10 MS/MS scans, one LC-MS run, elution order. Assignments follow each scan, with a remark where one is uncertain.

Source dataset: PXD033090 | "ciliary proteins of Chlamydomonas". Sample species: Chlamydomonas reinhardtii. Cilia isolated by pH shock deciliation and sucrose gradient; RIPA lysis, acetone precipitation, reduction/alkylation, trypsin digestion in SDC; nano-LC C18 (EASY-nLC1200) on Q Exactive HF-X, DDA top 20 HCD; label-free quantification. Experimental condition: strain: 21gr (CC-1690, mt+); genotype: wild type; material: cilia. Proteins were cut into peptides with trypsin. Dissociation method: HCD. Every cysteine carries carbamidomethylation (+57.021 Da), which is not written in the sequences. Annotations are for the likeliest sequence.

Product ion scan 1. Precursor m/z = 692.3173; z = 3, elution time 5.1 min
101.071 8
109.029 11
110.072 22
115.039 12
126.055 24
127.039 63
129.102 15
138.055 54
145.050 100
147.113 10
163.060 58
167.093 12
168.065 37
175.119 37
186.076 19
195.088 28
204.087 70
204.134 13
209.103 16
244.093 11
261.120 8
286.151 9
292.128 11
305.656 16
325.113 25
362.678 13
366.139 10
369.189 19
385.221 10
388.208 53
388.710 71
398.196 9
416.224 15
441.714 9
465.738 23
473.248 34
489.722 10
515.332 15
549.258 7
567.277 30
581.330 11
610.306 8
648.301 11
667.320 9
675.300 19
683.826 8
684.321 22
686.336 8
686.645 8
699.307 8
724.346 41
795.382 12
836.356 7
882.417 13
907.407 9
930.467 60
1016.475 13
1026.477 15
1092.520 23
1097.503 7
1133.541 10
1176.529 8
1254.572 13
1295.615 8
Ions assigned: 175.119 (y1) | 416.224 (y4) | 473.248 (y5) | 610.306 (y6) | 305.656 (y6++) | 667.320 (y7) | 724.346 (y8) | 362.678 (y8++) | 795.382 (y9) | 398.196 (y9++) | 882.417 (y10) | 441.714 (y10++) | 1026.477 (y12) | 1097.503 (y13) | 549.258 (y13++) | 244.093 (b3) | 836.356 (b8) | 907.407 (b9) | 489.722 (b10++) | 101.071 (a2) | 686.645 (precursor-NH3+++) | 110.072 (imm(H))
Call: AGDQQQHAAAAGSSAGGHGPGSR (high, 99%)

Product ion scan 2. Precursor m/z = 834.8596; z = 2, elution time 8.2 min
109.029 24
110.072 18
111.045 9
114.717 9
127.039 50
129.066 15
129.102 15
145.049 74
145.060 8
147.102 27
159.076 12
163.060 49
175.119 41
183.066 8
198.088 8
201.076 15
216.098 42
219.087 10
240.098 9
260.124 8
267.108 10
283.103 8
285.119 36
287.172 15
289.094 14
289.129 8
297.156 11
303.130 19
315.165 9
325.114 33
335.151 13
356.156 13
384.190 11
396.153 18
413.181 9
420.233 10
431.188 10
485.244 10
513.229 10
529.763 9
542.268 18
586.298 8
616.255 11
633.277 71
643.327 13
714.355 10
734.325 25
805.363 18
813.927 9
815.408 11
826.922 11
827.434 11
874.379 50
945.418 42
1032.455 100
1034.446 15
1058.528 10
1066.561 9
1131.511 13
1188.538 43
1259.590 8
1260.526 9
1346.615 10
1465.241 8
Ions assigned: none made
Call: no reliable match

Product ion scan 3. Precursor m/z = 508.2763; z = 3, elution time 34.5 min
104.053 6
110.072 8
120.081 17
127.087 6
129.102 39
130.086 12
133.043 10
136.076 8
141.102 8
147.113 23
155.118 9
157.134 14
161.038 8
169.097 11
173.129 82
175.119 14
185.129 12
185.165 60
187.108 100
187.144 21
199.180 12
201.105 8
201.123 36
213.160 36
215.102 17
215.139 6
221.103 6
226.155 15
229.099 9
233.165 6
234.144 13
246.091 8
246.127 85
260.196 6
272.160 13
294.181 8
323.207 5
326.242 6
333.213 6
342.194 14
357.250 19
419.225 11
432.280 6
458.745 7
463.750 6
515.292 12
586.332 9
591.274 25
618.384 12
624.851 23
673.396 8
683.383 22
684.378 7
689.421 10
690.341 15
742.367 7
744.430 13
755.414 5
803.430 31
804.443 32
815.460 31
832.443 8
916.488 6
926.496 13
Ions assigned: 147.113 (y1) | 234.144 (y2) | 333.213 (y3) | 926.496 (y9) | 463.750 (y9++) | 624.851 (y12++) | 129.102 (y1-H2O) | 130.086 (y1-NH3) | 803.430 (b7-H2O) | 133.043 (a1) | 246.127 (a2) | 323.207 (PPK internal)
Call: CIPPKPQGPVDVSK as its M+1 isotope (fairly high, 85%)

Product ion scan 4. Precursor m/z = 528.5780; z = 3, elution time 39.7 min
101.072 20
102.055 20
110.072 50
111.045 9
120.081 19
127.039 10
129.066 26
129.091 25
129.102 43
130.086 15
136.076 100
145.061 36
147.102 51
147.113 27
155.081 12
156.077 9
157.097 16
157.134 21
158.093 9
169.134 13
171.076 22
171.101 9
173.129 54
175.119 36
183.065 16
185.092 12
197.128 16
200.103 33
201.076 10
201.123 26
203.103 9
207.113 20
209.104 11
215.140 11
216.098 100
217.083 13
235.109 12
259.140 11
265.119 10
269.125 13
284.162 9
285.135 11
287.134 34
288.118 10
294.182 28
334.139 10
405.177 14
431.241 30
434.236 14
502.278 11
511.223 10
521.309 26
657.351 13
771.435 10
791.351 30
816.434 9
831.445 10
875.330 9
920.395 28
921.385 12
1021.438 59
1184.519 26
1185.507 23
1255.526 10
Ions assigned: 147.113 (y1) | 294.182 (y2) | 431.241 (y3) | 502.278 (y4) | 791.351 (y6) | 920.395 (y7) | 1021.438 (y8) | 511.223 (y8++) | 201.123 (b2) | 129.102 (y1-H2O) | 130.086 (y1-NH3) | 173.129 (a2) | 200.103 (GAA internal) | 216.098 (SGA internal) | 287.134 (SGAA internal) | 102.055 (imm(E)) | 110.072 (imm(H)) | 120.081 (imm(F)) | 136.076 (imm(Y))
Call: ISGAAYTECEAHFK (high, 99%)

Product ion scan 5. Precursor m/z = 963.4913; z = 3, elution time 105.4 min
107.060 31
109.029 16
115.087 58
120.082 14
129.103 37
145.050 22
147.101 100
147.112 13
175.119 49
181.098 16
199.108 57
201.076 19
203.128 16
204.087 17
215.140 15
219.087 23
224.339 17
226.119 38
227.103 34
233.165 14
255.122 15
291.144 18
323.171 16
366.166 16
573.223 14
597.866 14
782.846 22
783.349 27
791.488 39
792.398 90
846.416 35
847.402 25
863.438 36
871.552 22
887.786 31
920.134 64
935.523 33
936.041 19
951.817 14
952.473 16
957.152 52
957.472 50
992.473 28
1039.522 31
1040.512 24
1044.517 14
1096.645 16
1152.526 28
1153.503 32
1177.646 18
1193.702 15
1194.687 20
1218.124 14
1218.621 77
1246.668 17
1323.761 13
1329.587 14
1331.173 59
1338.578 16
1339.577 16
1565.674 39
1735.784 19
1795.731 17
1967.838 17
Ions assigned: 175.119 (y1) | 792.398 (y7) | 863.438 (y8) | 992.473 (y9) | 1152.526 (y10) | 1338.578 (y11) | 782.846 (y13++) | 1218.124 (y21++) | 227.103 (b2) | 1194.687 (b11) | 846.416 (y8-NH3) | 1177.646 (b11-NH3) | 1039.522 (b18-NH3++) | 199.108 (a2) | 957.152 (precursor-NH3+++) | 323.171 (PPQ internal) | 783.349 (y13++ isotope) | 1218.621 (y21++ isotope) | 1339.577 (y11 isotope)
Call: EPPQPPRPPVVKPEWCEAPSAYAQR as its M+2 isotope (medium, 70%); EPPQ[Deamidated]PPRPPVVKPEWCEAPSAYAQR as its M+1 isotope (very low, 20%)
The extra dalton could be deamidation or an isotope peak.

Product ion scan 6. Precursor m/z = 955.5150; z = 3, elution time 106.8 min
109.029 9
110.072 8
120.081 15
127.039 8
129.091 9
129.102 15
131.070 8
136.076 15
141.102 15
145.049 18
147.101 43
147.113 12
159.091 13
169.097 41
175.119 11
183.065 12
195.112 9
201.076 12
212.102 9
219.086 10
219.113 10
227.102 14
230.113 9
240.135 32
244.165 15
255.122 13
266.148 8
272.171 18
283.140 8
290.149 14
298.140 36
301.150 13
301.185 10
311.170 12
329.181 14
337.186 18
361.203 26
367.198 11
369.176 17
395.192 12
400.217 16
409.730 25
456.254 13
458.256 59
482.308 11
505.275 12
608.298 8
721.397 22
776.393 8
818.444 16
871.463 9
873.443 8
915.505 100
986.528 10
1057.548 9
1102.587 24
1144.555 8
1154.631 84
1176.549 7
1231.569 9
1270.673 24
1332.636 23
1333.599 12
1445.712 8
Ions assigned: 175.119 (y1) | 456.254 (y4) | 721.397 (y7) | 361.203 (y7++) | 818.444 (y8) | 409.730 (y8++) | 915.505 (y9) | 458.256 (y9++) | 986.528 (y10) | 1154.631 (y12) | 230.113 (b3) | 329.181 (b4) | 400.217 (b5) | 1102.587 (b13) | 1270.673 (b15) | 212.102 (b3-H2O) | 311.170 (b4-H2O) | 301.185 (a4) | 141.102 (AP-CO internal) | 169.097 (AP internal) | 195.112 (PP internal) | 227.102 (PE internal) | 240.135 (APA internal) | 266.148 (PAP internal) | 298.140 (APE internal) | 337.186 (PAPA internal) | 367.198 (APTP internal) | 369.176 (APEA internal) | 395.192 (PAPE internal) | 505.275 (PAPAPA internal)
Call: ASAVAPTPAPAPAPAPEAAAPAAPPPPAPPSR as its M+1 isotope (fairly high, 90%)

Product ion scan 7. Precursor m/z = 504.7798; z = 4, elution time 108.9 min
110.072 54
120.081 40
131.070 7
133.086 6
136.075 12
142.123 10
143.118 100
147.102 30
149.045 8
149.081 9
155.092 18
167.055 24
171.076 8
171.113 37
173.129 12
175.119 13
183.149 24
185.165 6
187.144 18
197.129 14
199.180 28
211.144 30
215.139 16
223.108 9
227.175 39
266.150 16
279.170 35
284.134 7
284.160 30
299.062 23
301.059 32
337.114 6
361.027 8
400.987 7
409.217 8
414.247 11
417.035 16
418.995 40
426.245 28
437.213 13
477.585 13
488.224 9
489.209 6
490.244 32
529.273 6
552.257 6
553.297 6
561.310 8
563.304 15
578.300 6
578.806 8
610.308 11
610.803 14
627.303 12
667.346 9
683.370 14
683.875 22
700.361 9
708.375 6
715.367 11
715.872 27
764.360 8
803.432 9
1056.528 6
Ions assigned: 175.119 (y1) | 490.244 (y4) | 627.303 (y5) | 764.360 (y6) | 610.308 (y10++) | 715.367 (y12++) | 171.113 (b2) | 426.245 (y4-CH4SO) | 563.304 (y5-CH4SO) | 700.361 (y6-CH4SO) | 488.224 (y8-NH3++) | 1056.528 (y9-CH4SO) | 552.257 (y9-NH3++) | 578.300 (y10-CH4SO++) | 683.370 (y12-CH4SO++) | 143.118 (a2) | 553.297 (PLVQD internal) | 110.072 (imm(H)) | 578.806 (y10-CH4SO++ isotope) | 683.875 (y12-CH4SO++ isotope) | 715.872 (y12++ isotope)
Call: AVLTSLPLVQDLHHPAM[Oxidation]R as its M+2 isotope (fairly high, 85%)

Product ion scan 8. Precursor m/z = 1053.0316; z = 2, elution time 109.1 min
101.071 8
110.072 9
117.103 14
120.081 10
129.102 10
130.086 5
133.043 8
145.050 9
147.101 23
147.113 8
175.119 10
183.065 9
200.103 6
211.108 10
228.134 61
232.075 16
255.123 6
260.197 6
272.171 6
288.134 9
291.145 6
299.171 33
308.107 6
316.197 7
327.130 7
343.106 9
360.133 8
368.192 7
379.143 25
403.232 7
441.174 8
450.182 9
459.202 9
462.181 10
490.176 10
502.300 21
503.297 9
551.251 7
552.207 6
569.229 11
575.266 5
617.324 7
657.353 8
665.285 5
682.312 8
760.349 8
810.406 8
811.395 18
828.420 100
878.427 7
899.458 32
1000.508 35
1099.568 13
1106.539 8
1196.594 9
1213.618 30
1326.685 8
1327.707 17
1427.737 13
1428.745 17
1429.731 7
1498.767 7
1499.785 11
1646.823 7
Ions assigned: 147.113 (y1) | 260.197 (y2) | 502.300 (y4) | 617.324 (y5) | 828.420 (y7) | 899.458 (y8) | 1000.508 (y9) | 1099.568 (y10) | 1213.618 (y11) | 1427.737 (y13) | 228.134 (b2) | 299.171 (b3) | 459.202 (b4) | 129.102 (y1-H2O) | 130.086 (y1-NH3) | 810.406 (y7-H2O) | 811.395 (y7-NH3) | 1196.594 (y11-NH3) | 211.108 (b2-NH3) | 760.349 (b7-H2O) | 200.103 (QA internal) | 232.075 (AC internal) | 308.107 (CF internal) | 327.130 (PND internal) | 360.133 (QAC internal) | 379.143 (ACF internal) | 441.174 (PNDN internal) | 450.182 (ACFA internal) | 569.229 (PNDNQ internal) | 682.312 (PNDNQL internal) | 101.071 (imm(Q)) | 120.081 (imm(F)) | 133.043 (imm(C(cam))) | 1428.745 (y13 isotope)
Call: VQACFATLNVTAPNDNQLK as its M+1 isotope (high, 99%)

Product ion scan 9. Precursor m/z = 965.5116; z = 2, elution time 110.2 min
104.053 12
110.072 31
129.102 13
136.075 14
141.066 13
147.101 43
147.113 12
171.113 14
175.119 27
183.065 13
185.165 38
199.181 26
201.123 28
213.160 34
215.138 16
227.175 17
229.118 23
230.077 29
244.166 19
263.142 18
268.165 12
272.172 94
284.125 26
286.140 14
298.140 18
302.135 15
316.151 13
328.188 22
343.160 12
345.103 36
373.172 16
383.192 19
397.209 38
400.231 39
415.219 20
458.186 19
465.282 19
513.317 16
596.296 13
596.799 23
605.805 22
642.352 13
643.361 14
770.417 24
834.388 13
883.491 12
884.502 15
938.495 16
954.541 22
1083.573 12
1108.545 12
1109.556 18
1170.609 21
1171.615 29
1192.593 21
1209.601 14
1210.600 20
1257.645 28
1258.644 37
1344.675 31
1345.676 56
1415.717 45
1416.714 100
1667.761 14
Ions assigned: 175.119 (y1) | 272.172 (y2) | 400.231 (y3) | 513.317 (y4) | 642.352 (y5) | 770.417 (y6) | 883.491 (y7) | 954.541 (y8) | 1083.573 (y9) | 1170.609 (y10) | 1257.645 (y11) | 1344.675 (y12) | 1415.717 (y13) | 213.160 (b2) | 328.188 (b3) | 415.219 (b4) | 397.209 (b4-H2O) | 185.165 (a2) | 284.125 (DSV-H2O internal) | 298.140 (LDS-H2O internal) | 302.135 (DSV internal) | 316.151 (LDS internal) | 373.172 (DSVA internal) | 643.361 (y5 isotope) | 884.502 (y7 isotope) | 1171.615 (y10 isotope) | 1258.644 (y11 isotope) | 1345.676 (y12 isotope) | 1416.714 (y13 isotope)
Call: VLDSVASSSEALQELQPR as its M+1 isotope (fairly high, 90%)

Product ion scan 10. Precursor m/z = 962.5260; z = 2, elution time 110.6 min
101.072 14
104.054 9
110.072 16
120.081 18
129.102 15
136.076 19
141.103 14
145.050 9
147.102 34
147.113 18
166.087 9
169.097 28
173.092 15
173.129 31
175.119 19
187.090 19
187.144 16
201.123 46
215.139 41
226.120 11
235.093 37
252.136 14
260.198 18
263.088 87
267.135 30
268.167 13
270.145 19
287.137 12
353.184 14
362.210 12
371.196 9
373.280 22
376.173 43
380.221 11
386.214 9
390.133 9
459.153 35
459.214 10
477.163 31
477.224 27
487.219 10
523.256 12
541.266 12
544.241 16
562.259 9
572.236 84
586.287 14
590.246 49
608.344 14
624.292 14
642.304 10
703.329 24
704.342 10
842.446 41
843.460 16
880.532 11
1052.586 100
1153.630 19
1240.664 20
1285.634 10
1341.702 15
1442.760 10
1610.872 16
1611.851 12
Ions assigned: 175.119 (y1) | 842.446 (y10) | 1052.586 (y12) | 1153.630 (y13) | 1240.664 (y14) | 1341.702 (y15) | 1442.760 (y16) | 201.123 (b2) | 173.129 (a2) | 252.136 (PAT-H2O internal) | 270.145 (PAT internal) | 287.137 (TAGG internal) | 371.196 (PATT internal)
Call: SLLPATTSTPLPTAGGGGGIR (fairly high, 90%)